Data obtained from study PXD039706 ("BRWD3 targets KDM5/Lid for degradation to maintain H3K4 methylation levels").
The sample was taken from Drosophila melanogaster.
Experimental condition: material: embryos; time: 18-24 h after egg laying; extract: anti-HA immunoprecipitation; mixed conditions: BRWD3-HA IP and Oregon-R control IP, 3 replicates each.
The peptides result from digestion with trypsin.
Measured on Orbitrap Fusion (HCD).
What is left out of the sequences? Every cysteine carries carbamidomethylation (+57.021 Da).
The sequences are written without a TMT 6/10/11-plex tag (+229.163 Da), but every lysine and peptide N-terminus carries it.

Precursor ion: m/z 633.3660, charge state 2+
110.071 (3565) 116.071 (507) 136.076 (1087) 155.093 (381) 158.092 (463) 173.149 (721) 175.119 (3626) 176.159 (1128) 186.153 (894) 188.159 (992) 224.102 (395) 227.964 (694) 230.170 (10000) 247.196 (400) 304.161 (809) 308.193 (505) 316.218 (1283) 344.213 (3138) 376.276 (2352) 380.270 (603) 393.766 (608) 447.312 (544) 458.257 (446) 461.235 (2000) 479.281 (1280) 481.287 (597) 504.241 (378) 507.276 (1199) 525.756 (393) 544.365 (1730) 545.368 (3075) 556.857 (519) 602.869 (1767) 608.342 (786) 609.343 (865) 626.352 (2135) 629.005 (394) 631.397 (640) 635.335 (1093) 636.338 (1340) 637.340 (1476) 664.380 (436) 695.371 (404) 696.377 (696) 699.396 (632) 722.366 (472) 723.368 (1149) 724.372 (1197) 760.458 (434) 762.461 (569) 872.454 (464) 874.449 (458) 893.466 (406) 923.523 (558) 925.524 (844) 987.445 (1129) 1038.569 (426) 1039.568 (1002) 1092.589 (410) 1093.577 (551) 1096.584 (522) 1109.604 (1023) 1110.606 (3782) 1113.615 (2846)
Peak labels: y1 376.276 | y2 447.312 | y3 544.365 | y4 631.397 | b1 344.213 | b2 507.276 | b3 635.335 | b4 722.366 | a1 316.218 | a2 479.281 | Imm-Y 136.076 | cleaved tag 230.170
Best hit: NYQSPAK
Reliability: almost certain, 99%
Alternative assignments: none in contention
Mods: only the fixed ones
Precursor error: -0.5 ppm
Matched intensity: 32%
Bond coverage: 6 of 6
Protein match: BRWD3 (BRWD3, Q9VC96)
Protein positions: 1901-1907
Observed mass: 1264.717 Da